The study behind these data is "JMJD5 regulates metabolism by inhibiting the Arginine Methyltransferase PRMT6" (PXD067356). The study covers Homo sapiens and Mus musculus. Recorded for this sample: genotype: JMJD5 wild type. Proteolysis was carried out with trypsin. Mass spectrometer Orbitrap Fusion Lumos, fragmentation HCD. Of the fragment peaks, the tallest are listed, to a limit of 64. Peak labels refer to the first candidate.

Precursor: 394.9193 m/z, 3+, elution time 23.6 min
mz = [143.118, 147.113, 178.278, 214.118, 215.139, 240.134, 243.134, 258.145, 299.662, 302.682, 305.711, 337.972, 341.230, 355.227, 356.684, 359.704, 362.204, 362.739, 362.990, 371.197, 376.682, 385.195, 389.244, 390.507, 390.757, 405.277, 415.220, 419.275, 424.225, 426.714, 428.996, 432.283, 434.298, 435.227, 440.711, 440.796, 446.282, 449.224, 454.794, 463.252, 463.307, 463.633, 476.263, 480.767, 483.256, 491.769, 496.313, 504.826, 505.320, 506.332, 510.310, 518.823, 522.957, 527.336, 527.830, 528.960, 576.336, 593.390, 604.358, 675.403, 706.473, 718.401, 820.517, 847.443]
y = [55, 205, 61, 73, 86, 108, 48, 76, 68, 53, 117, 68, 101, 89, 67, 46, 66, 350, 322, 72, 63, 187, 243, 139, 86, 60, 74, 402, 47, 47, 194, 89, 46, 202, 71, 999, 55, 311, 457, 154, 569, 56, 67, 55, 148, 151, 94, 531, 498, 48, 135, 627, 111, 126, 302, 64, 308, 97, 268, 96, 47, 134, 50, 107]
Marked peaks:
147.11 → y1+ +K
341.23 → b3+ +RLA
305.71 → b5++ +LR
419.28 → b7++ +IN
454.79 → b8++ +A
518.82 → b9++ +Q
258.15 → y2-NH3+
593.39 → b5-NH3+
706.47 → b6-NH3+
820.52 → b7-NH3+
446.28 → b8-NH3++
510.31 → b9-NH3++
389.24 → p-NH3+++
Peptide candidates:
1. RLALRINAQK, secure
Monoisotopic mass: 1181.7357 Da
Error: +0.3 ppm
Backbone bonds with an ion: 5 of 9
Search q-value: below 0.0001
Neutral mass: 1181.736 Da